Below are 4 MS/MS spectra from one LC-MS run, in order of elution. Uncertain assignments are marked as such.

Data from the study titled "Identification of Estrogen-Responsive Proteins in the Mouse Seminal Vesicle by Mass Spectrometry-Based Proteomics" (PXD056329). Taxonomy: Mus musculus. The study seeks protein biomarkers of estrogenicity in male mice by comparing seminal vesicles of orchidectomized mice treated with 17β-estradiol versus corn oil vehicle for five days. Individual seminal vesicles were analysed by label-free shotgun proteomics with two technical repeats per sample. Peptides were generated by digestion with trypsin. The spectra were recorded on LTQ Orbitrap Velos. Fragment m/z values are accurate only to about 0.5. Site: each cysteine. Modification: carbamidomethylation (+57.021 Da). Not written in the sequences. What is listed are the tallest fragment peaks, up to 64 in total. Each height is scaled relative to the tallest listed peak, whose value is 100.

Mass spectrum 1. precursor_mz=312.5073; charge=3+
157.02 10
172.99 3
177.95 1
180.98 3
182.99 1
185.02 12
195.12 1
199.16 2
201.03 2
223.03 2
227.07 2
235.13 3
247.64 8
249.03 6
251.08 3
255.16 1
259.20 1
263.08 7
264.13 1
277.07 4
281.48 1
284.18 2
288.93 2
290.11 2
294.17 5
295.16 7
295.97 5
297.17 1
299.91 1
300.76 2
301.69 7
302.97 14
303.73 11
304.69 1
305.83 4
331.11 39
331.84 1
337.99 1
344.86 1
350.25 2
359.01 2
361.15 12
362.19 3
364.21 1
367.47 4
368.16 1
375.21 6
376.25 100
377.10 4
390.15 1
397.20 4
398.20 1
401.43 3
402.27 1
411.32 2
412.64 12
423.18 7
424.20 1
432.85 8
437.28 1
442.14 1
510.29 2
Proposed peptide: ALQEYRR
Conf.: likely
Other contenders: none close
Fragment assignments: 331.11 = y2 | 247.64 = y3 2+ | 376.25 = y5 2+ | 432.85 = y6 2+ | 185.02 = b2 | 302.97 = b5 2+ or y4-H2O 2+

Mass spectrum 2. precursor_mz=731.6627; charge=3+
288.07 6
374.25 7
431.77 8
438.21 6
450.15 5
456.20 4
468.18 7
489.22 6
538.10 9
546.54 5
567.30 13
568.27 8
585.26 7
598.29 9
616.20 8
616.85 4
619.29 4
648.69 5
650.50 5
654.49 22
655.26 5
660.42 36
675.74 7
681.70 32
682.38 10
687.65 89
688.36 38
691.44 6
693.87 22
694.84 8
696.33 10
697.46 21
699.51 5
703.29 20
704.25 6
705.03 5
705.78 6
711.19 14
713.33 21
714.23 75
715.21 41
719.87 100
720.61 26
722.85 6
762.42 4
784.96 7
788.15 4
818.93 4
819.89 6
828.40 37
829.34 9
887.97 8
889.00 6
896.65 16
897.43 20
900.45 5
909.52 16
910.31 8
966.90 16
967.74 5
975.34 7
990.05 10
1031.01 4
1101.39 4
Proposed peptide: unidentified

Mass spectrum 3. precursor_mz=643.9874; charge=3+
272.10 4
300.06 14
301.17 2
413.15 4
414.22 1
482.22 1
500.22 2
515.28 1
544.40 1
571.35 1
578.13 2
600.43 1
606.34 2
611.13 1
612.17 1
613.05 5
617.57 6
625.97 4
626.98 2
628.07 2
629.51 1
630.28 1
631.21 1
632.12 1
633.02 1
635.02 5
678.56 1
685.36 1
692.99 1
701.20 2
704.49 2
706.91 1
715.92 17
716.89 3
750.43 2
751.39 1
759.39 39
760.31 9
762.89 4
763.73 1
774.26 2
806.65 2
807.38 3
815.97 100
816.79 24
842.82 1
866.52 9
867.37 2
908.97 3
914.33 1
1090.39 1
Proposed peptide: LWISPSSVHTPNDAYSR
Conf.: probable
Other contenders: none close
Calculated monoisotopic mass: 1928.9381 Da
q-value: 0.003
Order not shown by the fragments: P5-R17
Fragment assignments: 715.92 = y13 2+ | 759.39 = y14 2+ | 815.97 = y15 2+ | 908.97 = y16 2+ | 300.06 = b2 | 413.15 = b3 | 500.22 = b4 | 272.10 = a2 | 414.22 = b3 13C

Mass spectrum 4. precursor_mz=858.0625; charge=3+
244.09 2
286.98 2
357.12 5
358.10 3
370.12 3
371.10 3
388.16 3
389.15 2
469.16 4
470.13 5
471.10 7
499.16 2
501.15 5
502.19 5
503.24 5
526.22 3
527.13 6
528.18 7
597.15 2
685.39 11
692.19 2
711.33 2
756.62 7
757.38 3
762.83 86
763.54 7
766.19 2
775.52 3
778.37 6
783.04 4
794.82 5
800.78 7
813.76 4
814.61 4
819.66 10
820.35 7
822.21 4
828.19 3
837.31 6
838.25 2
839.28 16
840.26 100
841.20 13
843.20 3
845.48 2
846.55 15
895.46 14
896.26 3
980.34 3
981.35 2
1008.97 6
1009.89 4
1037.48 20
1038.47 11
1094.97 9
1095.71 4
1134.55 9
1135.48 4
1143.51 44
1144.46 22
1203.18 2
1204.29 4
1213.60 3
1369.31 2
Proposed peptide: no reliable match